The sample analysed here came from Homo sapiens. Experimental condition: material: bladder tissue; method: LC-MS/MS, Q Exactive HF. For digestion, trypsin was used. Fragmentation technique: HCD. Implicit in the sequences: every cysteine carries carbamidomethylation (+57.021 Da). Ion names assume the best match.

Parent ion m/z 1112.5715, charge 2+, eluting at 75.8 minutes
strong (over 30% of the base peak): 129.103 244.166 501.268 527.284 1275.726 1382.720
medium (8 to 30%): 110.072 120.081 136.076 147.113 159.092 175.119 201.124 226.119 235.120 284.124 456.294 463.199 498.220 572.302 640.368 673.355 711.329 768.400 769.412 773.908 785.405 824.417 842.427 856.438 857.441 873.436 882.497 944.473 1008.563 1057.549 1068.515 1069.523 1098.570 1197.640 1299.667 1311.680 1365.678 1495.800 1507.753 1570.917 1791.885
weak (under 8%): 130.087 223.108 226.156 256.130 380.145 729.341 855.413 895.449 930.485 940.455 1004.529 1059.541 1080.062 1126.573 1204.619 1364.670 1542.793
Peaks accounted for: y1 +K = 147.113; y2 +P = 244.166; y5 +PAD = 527.284; y6 +L = 640.368; y7 +E = 769.412; y8 +L = 882.497; y10 +SE = 1098.570; y11 +V = 1197.640; y12 +N = 1311.680; y13 +A = 1382.720; y14 +L = 1495.800; b2 +LS = 201.124; b8 = 729.341; b9 +L = 842.427; b12 +ANV = 1126.573; y1-18 = 129.103; y1-17 = 130.087; y2-18 = 226.156; b8-18 = 711.329; b9-18 = 824.417; b10-18 = 895.449; internal GPT = 256.130; internal EGP = 284.124
Call: LSSGEGPTLANVSELELPADPK
Confidence in the match: near certain
Close rivals: none in contention
Precursor error: +0.6 ppm | Order taken from the database: L1-S2, S3-T8, S13-E14, P18-D20
Further peaks fit a co-eluting peptide: HPLFTQSQESSCDQNADWFIASDVAPQEK [z=3] - b2 = 235.120; y4 = 501.268; y5 = 572.302; y8 = 873.436; y9 = 944.473; y10 = 1057.549; b9 = 1068.515; y11 = 1204.619